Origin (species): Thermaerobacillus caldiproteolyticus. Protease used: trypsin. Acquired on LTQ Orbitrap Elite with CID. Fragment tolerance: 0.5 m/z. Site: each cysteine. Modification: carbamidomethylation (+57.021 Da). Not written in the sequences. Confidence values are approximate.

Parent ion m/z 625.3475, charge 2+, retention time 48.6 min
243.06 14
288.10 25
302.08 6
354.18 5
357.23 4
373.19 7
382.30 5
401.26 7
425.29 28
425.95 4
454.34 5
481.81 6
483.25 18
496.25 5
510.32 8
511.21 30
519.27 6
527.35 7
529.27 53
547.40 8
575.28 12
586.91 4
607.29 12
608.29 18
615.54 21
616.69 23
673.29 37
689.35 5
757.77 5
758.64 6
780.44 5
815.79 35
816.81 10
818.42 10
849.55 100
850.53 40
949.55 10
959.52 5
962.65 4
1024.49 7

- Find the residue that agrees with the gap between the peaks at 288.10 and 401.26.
  The gap is 113.16, which matches leucine or isoleucine (L/I), residue mass 113.08.

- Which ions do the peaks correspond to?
  288.10 b3, 401.26 b4, 425.29 y7(2+), 481.81 y8(2+), 547.40 y9(2+), 607.29 a6, 615.54 y5, 616.69 p-H2O(2+), 849.55 y7, 850.53 y7 iso1, 959.52 b9-NH3, 962.65 y8

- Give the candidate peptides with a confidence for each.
  #1 GVMIPHQNVVR (98%)

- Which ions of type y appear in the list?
  y5, y7, y8 and y9.

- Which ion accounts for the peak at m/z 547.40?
  The signal at m/z 547.40 is annotated y9(2+): the last 9 residues (MIPHQNVVR), charge 2+.

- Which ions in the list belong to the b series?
  b3 and b4.